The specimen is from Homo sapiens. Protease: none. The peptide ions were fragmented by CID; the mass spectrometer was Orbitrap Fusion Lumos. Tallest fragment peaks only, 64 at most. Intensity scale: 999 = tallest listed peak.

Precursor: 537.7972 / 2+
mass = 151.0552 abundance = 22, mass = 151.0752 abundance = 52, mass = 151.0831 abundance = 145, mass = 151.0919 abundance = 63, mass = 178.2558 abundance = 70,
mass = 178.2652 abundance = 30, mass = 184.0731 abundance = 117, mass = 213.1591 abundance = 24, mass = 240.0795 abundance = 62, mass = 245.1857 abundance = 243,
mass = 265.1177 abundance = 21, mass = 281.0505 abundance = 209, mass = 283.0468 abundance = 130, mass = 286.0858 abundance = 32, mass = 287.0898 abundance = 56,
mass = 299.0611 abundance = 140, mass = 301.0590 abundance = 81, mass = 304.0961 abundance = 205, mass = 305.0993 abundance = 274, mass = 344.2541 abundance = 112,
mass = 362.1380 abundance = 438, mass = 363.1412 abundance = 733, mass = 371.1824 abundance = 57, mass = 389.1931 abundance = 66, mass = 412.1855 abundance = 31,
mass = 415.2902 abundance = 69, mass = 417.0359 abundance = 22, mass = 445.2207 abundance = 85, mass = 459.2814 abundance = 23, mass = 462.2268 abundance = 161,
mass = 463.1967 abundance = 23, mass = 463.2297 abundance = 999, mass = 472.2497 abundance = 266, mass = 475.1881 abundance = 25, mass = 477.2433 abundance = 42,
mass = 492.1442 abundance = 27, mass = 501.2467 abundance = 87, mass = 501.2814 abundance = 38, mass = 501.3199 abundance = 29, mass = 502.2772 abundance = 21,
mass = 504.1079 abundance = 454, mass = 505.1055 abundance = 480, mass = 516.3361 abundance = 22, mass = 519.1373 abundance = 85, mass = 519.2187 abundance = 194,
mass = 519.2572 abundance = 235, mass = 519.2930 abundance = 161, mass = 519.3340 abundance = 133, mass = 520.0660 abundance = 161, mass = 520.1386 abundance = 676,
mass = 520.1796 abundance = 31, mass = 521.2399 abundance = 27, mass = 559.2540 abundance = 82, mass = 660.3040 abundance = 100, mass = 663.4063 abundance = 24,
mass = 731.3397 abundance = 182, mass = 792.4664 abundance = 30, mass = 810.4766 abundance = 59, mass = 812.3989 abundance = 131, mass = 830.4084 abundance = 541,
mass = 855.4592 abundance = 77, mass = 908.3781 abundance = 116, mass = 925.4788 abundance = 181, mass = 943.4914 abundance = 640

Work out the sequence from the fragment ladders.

The precursor m/z of 537.7972 at charge 2+ translates to a neutral mass of 1073.580 Da.

The y ions, taken from the C-terminus, build up from water plus a proton (19.018):
y2 245.1857: +226.1679 = a mass that would fit L/I + L/I
y3 344.2541: +99.0684 = V
y4 415.2902: +71.0361 = A
y5 516.3361: +101.0459 = T
y6 663.4063: +147.0702 = F
y7 810.4766: +147.0703 = F
What is left from the last y ion to MH+: 264.11 = perhaps T + Y (order unknown)

The b series goes from the N-terminus, and its starting value is a proton (1.007):
b2 265.1177: +264.1104 = perhaps T + Y (order unknown)
b3 412.1855: +147.0678 = F
b4 559.2540: +147.0685 = F
b5 660.3040: +101.0500 = T
b6 731.3397: +71.0357 = A
b7 830.4084: +99.0687 = V
b8 943.4914: +113.0830 = L/I
From the end of the b ladder to the whole peptide (MH+, less water): 113.09 = L/I

These singly charged ions give only part of the sequence: {264.1104}FFTAVLL. Each L may be isoleucine.

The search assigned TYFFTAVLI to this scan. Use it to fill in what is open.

264.1104 = TY (calculated 264.111)
Whole peptide: calculated 1073.580 Da, measured 1073.580.

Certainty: 99%
Fragment assignments: 245.1857 y2 | 265.1177 b2 | 344.2541 y3 | 412.1855 b3 | 415.2902 y4 | 516.3361 y5 | 559.2540 b4 | 660.3040 b5 | 663.4063 y6 | 731.3397 b6 | 792.4664 y7-18 | 810.4766 y7 | 812.3989 b7-18 | 830.4084 b7 | 925.4788 b8-18 | 943.4914 b8